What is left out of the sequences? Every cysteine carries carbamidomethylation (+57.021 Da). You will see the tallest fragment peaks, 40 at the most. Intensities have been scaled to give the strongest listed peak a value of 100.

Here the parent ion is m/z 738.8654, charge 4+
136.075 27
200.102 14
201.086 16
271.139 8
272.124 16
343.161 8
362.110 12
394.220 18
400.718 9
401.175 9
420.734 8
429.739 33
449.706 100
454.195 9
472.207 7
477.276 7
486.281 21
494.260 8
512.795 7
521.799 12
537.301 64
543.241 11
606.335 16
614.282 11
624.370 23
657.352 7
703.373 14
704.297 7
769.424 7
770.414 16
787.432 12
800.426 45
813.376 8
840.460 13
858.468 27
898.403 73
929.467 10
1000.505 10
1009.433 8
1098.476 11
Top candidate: no confident match

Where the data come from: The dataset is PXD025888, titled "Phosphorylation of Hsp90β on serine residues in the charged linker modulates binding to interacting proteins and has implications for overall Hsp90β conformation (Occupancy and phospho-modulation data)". Taxon: Homo sapiens. Data acquired on Orbitrap Fusion.